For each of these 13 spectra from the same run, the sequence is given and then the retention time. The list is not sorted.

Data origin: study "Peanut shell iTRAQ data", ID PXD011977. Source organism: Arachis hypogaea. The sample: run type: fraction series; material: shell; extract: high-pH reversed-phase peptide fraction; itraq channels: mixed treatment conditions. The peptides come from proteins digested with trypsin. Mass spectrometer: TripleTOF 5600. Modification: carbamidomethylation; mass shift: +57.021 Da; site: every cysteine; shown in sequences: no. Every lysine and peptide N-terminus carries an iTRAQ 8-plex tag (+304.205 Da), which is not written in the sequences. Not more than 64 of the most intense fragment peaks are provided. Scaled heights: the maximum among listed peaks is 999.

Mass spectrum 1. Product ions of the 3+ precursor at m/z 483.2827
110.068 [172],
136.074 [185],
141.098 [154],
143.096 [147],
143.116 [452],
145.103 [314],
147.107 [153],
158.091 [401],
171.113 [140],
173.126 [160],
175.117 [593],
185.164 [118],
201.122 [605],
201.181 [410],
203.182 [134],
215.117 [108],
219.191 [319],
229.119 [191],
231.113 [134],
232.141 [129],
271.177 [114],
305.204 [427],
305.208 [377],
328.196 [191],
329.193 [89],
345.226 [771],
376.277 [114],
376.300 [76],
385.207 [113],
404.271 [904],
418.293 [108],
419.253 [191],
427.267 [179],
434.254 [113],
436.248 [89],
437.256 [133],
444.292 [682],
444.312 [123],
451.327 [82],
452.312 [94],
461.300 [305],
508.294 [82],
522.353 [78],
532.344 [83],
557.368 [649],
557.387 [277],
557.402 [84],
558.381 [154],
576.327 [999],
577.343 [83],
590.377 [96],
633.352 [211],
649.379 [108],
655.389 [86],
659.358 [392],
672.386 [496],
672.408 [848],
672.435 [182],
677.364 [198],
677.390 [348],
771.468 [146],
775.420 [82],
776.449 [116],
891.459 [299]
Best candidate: VGDTVDLVGIR
Estimated probability: 99%
Labelled peaks: b3 576.33 | y6 672.41 | y3 345.23 | y4 444.29 | y5 557.37 | int(TV) 201.12 | y1 175.12 | int(GI-CO) 143.12 | y1-NH3 158.09 | b4-H2O 659.36 | b4 677.39 | b2 461.30 | b6 891.46 | int(DL) 229.12 | y3-NH3 328.20 | y4-NH3 427.27 | int(TV-CO) 173.13 | y7 771.47 | int(GI) 171.11 | b5 776.45 | y2-NH3 271.18 | int(DLVG) 385.21 | a4 649.38 | y6-NH3 655.39
Elution time: 25.6 minutes

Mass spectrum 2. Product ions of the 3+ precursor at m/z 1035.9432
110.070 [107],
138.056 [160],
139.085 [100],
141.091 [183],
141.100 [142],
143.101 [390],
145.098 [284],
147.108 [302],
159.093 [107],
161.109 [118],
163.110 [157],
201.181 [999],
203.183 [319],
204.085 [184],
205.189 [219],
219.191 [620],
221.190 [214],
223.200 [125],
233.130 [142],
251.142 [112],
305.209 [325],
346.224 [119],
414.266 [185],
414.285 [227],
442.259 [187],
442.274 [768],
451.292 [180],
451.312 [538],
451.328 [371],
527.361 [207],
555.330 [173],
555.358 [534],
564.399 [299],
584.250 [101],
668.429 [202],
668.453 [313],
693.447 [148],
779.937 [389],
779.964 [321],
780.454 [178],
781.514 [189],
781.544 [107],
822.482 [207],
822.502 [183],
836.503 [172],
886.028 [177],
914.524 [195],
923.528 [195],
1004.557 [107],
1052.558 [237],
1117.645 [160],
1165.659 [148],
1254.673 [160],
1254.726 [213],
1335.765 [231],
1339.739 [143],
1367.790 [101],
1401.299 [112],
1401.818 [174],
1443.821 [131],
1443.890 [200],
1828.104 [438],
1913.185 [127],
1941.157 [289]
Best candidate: HLILKDDDIVGILETEEIK
Estimated probability: 99%
Labelled peaks: b1 442.27 | y1 451.31 | b2 555.36 | b11 1828.10 | intact tag 305.21 | b8++ 779.96 | y2 564.40 | b12 1941.16 | y6 1052.56 | y9 1335.77 | a1 414.29 | y4 822.48 | a2 527.36 | b3 668.43 | b7 1443.89 | y5 923.53 | b4 781.51 | b10++ 886.03 | b9++ 836.50 | y3 693.45 | y7 1165.66 | immonium H 110.07
Elution time: 40.1 minutes

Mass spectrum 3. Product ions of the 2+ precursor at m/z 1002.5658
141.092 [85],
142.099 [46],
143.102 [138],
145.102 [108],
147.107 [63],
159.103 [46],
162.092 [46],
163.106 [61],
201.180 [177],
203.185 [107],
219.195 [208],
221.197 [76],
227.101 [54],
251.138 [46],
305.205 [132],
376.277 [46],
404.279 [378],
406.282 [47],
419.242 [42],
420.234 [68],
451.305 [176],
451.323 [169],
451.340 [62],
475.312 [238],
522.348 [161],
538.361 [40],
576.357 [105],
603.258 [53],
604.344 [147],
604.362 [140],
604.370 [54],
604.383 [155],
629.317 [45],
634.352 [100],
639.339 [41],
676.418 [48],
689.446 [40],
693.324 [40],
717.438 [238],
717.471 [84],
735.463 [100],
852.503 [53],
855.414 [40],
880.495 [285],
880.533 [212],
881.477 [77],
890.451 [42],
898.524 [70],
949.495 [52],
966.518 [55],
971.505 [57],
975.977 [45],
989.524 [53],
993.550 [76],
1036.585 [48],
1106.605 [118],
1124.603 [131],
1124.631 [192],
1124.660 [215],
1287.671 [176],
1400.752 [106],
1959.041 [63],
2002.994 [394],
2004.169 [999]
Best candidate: VAELYPEYNVAK
Estimated probability: 99%
Labelled peaks: b1 404.28 | b5 880.50 | b2 475.31 | b4 717.44 | y7 1124.63 | y8 1287.67 | y1 451.32 | y2 522.35 | y3-NH3 604.38 | b3 604.36 | b7 1106.61 | y9 1400.75 | a3 576.36 | y4 735.46 | p-H2O++ 993.55 | y5 898.52 | a5 852.50 | a1 376.28 | a4 689.45
Elution time: 25.9 minutes

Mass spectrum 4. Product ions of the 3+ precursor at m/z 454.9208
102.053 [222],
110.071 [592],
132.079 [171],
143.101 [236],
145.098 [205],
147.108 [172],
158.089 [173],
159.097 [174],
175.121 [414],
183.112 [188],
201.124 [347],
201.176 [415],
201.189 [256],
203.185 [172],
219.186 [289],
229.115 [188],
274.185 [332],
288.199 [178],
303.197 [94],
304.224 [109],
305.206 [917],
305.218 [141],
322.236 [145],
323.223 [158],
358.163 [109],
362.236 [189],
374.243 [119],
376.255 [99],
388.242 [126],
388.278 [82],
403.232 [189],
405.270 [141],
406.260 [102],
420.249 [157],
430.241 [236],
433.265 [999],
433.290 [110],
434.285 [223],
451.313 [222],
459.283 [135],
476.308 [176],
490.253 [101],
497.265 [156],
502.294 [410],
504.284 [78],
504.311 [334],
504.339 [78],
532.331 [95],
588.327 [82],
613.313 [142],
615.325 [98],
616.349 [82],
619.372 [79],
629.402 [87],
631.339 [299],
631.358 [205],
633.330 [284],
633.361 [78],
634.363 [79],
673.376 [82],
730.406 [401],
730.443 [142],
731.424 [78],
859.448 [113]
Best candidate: QAEVEVEVR
Estimated probability: 99%
Labelled peaks: b1 433.27 | y1 175.12 | y4 502.29 | y6 730.41 | b2 504.31 | y2 274.19 | y5 631.34 | immonium E 102.05 | y3 403.23 | a2 476.31 | a1 405.27 | y7 859.45 | int(EVE) 358.16 | b3 633.36
Elution time: 10.3 minutes

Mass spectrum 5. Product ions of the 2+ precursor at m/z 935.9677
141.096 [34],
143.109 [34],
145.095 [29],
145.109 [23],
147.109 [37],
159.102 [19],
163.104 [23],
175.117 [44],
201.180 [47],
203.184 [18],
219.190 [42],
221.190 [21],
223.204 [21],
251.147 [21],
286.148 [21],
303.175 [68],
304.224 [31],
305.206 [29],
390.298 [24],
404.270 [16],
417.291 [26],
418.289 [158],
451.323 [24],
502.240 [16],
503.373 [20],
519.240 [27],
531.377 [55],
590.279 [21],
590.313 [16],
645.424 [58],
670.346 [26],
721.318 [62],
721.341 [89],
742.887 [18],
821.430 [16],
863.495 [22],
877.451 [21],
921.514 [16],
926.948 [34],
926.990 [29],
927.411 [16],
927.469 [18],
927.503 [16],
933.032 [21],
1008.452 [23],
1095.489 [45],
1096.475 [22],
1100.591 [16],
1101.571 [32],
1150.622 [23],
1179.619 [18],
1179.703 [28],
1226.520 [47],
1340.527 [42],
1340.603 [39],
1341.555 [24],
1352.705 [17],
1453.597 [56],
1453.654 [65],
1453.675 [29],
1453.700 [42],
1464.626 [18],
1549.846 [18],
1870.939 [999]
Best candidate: LINMSTADMASEQR
Estimated probability: 99%
Labelled peaks: p 1870.94 | b1 418.29 | y6 721.34 | y2 303.18 | y13 1453.65 | b3 645.42 | b2 531.38 | y11 1226.52 | y10 1095.49 | y1 175.12 | p-H2O++ 926.95 | a1 390.30 | b8 1150.62 | y9 1008.45 | b5 863.50 | y2-NH3 286.15 | y5 590.28 | p-NH3++ 927.47 | b10 1352.71
Elution time: 23.1 minutes

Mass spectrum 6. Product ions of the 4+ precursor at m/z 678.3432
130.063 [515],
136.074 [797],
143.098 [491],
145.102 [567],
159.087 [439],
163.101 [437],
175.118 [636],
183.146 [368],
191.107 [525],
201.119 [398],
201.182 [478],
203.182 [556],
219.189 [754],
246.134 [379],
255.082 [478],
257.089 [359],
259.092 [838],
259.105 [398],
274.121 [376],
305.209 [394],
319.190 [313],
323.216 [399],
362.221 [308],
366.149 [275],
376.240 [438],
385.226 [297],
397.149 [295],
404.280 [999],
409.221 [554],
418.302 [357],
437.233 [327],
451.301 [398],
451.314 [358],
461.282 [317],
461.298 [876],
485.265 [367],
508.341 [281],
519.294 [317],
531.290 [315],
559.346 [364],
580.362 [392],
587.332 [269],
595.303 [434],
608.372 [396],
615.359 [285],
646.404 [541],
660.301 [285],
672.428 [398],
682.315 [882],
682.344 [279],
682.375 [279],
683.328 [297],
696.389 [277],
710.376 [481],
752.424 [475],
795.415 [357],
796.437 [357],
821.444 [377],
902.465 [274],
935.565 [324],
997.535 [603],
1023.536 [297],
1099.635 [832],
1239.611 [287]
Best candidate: VGFSGSTGLFSQTNDILSWSFR
Estimated probability: 99%
Labelled peaks: b1 404.28 | b2 461.30 | y1 175.12 | b8 997.54 | y3 409.22 | b5 752.42 | y4 595.30 | b3 608.37 | b6-H2O 821.44 | y6 795.42 | y8 1023.54 | y5 682.34
Elution time: 59.9 minutes

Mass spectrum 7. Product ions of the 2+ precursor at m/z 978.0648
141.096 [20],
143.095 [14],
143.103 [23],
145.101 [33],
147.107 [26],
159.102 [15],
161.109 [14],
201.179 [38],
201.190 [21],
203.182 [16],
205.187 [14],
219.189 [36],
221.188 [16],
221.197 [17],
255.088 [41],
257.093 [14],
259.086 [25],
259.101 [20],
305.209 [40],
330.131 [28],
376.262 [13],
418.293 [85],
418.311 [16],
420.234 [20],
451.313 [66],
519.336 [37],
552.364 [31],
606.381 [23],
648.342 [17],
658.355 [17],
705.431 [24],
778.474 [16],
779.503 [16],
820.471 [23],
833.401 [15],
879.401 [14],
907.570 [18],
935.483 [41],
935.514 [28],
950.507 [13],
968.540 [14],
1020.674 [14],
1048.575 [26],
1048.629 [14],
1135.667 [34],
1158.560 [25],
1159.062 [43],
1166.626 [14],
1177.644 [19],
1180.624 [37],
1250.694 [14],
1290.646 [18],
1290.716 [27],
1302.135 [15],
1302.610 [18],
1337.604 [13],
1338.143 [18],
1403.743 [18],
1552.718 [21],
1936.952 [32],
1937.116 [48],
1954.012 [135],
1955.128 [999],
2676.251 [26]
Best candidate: LTSVDDIQNLTK
Estimated probability: 99%
Labelled peaks: p 1955.13 | b1 418.29 | y1 451.31 | b2 519.34 | y7 1135.67 | y2 552.36 | b6 935.51 | b7 1048.58 | b4 705.43 | b3 606.38 | b5 820.47 | b10 1403.74 | y4 779.50 | y8 1250.69
Elution time: 26.8 minutes

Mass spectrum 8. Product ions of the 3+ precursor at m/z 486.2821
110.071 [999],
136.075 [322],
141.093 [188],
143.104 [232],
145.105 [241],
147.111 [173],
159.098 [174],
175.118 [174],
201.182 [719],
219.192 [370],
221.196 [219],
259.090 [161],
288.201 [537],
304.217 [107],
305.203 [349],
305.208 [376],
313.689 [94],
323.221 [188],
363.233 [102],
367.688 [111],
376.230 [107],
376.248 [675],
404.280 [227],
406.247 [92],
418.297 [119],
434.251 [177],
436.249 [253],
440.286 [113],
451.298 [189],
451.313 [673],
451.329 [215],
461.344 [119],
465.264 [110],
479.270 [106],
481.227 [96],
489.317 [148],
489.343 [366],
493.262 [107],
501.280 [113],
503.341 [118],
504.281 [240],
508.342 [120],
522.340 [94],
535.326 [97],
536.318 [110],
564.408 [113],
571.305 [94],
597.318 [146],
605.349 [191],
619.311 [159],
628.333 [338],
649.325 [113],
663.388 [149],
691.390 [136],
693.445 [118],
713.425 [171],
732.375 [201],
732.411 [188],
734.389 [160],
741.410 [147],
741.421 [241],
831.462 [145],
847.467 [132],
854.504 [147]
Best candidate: ALHVLDTDLR
Estimated probability: 99%
Labelled peaks: immonium H 110.07 | b1 376.25 | y2 288.20 | b2 489.34 | y4 504.28 | y6 732.38 | y1 175.12 | y5 619.31 | y7 831.46 | a2 461.34 | b4++ 363.23
Elution time: 21.1 minutes

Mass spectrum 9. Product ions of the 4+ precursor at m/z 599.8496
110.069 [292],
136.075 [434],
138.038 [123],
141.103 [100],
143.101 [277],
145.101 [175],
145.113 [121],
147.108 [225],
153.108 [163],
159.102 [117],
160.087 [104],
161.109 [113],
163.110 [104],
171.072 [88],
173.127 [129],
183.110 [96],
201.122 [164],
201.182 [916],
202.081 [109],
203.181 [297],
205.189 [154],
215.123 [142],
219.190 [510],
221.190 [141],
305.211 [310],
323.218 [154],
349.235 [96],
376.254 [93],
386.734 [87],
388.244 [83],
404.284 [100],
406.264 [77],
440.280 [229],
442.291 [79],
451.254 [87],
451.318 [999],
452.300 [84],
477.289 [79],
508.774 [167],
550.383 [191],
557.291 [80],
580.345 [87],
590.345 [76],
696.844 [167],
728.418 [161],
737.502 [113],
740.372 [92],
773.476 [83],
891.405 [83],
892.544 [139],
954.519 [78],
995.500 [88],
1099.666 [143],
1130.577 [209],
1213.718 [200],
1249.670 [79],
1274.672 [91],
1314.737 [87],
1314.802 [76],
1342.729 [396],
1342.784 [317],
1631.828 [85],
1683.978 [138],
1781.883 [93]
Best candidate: KFSQNEIVEYVK
Estimated probability: 99%
Labelled peaks: y1 451.32 | immonium Y 136.08 | b6 1342.78 | intact tag 305.21 | b5 1213.72 | y2 550.38 | b7++ 728.42 | b4 1099.67 | b9 1683.98 | b1 737.50
Elution time: 21.6 minutes

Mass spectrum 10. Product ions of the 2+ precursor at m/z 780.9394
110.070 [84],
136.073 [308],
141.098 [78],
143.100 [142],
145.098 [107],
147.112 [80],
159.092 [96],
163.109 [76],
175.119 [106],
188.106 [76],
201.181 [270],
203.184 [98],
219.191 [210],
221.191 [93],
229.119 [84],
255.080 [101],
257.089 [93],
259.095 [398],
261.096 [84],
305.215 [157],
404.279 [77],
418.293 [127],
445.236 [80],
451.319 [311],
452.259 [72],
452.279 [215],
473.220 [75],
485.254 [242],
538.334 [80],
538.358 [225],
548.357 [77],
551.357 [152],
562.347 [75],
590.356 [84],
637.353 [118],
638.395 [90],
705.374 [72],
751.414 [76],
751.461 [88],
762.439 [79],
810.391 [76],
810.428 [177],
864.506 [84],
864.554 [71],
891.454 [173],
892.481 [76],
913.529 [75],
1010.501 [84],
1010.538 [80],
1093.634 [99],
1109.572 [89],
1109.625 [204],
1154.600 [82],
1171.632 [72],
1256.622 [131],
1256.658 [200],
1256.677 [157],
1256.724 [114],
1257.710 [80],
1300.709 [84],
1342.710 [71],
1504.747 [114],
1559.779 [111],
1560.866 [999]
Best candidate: FVSIPLDFYR
Estimated probability: 99%
Labelled peaks: immonium Y 136.07 | y3 485.25 | b1 452.28 | y9 1109.63 | y6 810.43 | intact tag 305.22 | b2 551.36 | y1 175.12 | b3 638.40 | b4 751.46 | y8 1010.54
Elution time: 47.0 minutes

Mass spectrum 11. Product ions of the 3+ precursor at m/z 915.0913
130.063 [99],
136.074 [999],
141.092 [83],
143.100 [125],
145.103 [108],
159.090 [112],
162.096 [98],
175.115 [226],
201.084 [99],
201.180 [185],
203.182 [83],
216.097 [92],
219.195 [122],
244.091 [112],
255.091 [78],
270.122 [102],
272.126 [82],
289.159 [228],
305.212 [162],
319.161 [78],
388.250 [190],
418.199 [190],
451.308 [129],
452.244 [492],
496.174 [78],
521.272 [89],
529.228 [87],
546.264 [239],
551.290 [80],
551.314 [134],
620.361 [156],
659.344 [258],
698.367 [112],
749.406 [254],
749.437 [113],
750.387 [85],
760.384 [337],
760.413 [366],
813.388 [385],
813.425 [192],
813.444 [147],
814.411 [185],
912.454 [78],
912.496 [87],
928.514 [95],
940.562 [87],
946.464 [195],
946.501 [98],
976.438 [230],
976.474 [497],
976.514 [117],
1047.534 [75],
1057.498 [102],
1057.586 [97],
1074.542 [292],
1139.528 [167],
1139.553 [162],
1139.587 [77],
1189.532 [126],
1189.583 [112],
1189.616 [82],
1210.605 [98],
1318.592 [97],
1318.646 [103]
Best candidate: M(+15.99)VFDYYASGAEDQWTLQENR
Estimated probability: 99%
Labelled peaks: immonium Y 136.07 | b5 976.47 | b1 452.24 | y6 760.38 | y8 1074.54 | y5 659.34 | b4-CH4SO 749.41 | y4 546.26 | y2 289.16 | y1 175.12 | y7 946.46 | b4 813.43 | y3 418.20 | b6 1139.53 | intact tag 305.21 | b2 551.31 | immonium W 159.09 | int(DQ) 244.09 | b3 698.37 | y9 1189.58 | y8-NH3 1057.50 | int(AE) 201.08 | y10 1318.59 | int(ASG) 216.10 | y4-NH3 529.23
Elution time: 39.1 minutes

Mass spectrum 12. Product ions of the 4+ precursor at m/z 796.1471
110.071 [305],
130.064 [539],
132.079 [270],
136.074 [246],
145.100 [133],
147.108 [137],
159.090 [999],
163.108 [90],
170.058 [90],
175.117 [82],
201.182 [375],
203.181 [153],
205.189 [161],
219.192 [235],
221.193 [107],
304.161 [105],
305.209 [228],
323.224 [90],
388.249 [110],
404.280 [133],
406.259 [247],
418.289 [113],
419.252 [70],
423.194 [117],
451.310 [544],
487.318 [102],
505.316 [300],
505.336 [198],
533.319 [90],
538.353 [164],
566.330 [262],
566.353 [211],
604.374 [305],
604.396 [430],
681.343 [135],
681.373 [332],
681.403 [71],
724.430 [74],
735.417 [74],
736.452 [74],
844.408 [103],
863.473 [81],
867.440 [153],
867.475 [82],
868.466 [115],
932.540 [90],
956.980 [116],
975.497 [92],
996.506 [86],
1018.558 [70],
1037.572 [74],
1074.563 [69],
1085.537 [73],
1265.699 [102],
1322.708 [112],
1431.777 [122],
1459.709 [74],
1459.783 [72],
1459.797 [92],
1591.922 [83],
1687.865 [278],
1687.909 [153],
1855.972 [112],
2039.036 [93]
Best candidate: TVVMQSSIDGHIDPAGWSEWDDK
Estimated probability: 99%
Labelled peaks: immonium W 159.09 | y1 451.31 | b3 604.40 | y3 681.37 | immonium H 110.07 | b13 1687.87 | b1 406.26 | y2 566.35 | b2 505.34 | y4 867.44 | b16++ 956.98 | b10 1322.71 | b15 1855.97 | b2-H2O 487.32 | y5 996.51 | b7 1037.57
Elution time: 36.2 minutes

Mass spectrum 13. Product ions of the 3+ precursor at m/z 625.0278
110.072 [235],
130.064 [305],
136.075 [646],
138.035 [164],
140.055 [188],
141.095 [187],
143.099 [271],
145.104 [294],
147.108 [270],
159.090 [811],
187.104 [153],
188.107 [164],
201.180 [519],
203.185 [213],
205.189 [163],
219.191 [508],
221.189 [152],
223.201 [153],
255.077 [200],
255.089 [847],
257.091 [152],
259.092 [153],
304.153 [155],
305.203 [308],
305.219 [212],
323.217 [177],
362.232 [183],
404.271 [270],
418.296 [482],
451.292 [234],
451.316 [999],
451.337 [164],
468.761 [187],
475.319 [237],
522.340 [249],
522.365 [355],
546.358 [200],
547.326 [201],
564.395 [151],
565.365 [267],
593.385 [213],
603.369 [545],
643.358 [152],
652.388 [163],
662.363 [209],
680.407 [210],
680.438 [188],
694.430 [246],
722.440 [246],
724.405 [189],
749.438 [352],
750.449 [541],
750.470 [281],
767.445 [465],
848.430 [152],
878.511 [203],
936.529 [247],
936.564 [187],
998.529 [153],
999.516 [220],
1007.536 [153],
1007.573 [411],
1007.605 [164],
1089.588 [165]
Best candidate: GLAGFWAVSSAAK
Estimated probability: 99%
Labelled peaks: y1 451.32 | immonium W 159.09 | b4 603.37 | b5 750.45 | y5 767.45 | b7 1007.57 | y2 522.37 | y5-H2O 749.44 | b6 936.53 | b2 475.32 | y3 593.39 | b3 546.36 | y4 680.44 | b1 362.23
Elution time: 34.6 minutes